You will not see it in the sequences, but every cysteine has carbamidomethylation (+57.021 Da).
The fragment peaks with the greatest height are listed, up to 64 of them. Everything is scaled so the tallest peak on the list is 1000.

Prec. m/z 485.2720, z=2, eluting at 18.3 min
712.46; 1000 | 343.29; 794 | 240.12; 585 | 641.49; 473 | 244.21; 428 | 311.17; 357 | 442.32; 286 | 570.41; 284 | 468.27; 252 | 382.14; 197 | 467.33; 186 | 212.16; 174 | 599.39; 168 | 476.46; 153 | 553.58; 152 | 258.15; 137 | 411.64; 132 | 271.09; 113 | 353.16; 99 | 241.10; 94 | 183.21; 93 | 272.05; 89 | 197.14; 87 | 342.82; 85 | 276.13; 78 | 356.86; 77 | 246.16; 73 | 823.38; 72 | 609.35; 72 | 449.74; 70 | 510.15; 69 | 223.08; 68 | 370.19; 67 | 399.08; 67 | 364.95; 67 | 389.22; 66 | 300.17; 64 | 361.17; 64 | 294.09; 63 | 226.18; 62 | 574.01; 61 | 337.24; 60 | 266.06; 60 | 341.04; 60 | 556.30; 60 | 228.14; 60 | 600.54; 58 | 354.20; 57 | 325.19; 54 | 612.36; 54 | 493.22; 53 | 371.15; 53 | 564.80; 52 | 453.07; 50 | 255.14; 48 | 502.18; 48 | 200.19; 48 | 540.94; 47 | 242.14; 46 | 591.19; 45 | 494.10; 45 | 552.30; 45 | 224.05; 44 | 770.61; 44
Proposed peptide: EQAAQVPVK
Assignment confidence: very strong
Next best: none found
Modifications: none | Theoretical neutral mass: 968.5291 Da | Precursor mass error: +0.4 ppm | Matched intensity: 53% | Bond coverage: 7 of 8 | Source protein: Protein PRRC2B (Prrc2b, Q7TPM1) | Organism: Mus musculus | Observed mass: 968.529 Da | Order not shown by the fragments: E1-Q2
Ion assignments:
* 246.16 = y_2+ +VK
* 343.29 = y_3+ +P
* 442.32 = y_4+ +V
* 570.41 = y_5+ +Q
* 641.49 = y_6+ +A
* 712.46 = y_7+ +A
* 258.15 = b_2+ +EQ
* 823.38 = b_8+
* 240.12 = b_2-H2O+
* 311.17 = b_3-H2O+
* 382.14 = b_4-H2O+
* 609.35 = b_6-H2O+
* 599.39 = a_6+
* 476.46 = prec-H2O++

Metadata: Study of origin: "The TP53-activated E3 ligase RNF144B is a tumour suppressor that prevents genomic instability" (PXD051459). The sample derives from Mus musculus. Sample details: material: oncogene-expressing (E1A, HRas G12V) mouse embryonic fibroblasts; genotype: Rnf144b knockdown (shRNA); medium: DMEM with 10% FBS. The digesting enzyme was trypsin. The peptide ions were fragmented by HCD; the mass spectrometer was Orbitrap Eclipse. The fragment scans are low resolution (about ±0.5 m/z).